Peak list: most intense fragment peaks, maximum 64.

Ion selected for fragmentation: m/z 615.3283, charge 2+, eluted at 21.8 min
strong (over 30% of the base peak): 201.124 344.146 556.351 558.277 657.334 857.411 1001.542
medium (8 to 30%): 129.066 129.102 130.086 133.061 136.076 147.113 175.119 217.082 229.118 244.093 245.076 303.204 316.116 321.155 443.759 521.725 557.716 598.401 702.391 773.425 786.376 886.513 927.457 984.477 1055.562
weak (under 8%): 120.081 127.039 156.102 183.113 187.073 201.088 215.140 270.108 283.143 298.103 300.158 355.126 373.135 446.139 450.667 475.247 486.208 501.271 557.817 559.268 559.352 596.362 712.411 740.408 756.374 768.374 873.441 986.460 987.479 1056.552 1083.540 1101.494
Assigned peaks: 147.113 -> y1; 303.204 -> y3; 475.247 -> y5; 702.391 -> y7; 773.425 -> y8; 886.513 -> y9; 443.759 -> y9^2; 1001.542 -> y10; 501.271 -> y10^2; 557.817 -> y11^2; 229.118 -> b2; 344.146 -> b3; 927.457 -> b9; 984.477 -> b10; 1083.540 -> b11; 129.102 -> y1-18; 130.086 -> y1-17; 201.124 -> a2; 300.158 -> int DLA
Top candidate: DIDLAARGDGVK
Estimated confidence: 99%
Chemical formula: C51H88N16O19; Calculated monoisotopic mass: 1228.6412 Da; Mass error: +0.7 ppm; Intensity explained: 46%; Cleavages seen: 9 of 11; Order not shown by the fragments: A6-R7, G8-D9

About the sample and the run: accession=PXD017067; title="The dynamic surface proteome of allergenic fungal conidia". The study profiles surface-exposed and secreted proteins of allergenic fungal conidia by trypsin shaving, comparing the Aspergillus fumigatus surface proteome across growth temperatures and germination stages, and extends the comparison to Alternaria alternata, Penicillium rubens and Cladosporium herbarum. Experimental condition: material: resting conidia. Digested with trypsin. The instrument used was Q Exactive.